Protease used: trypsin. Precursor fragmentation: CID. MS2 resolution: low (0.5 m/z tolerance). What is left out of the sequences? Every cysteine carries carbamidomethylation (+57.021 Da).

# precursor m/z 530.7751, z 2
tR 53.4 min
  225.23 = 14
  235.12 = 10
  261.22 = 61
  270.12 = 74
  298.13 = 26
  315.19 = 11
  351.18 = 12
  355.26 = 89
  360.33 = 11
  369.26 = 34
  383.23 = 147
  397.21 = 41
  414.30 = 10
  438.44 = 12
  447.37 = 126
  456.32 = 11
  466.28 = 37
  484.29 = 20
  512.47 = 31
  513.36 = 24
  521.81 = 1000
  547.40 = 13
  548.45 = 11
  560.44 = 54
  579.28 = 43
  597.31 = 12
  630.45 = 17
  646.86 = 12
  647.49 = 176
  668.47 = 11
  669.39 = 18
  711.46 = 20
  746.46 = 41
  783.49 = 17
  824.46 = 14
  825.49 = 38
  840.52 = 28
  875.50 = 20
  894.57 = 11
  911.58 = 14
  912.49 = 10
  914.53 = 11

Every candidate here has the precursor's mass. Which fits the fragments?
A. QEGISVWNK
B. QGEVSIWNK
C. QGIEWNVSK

B, i.e. QGEVSIWNK. Matched b and y ions per candidate: 6 for A, 11 for B and 5 for C.

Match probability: 99%
Identified fragments:
y_2	261.22
y_3	447.37
y_4	560.44
y_5	647.49
y_6	746.46
b_3-NH3	298.13
b_4-NH3	397.21
prec-H2O(2+)	521.81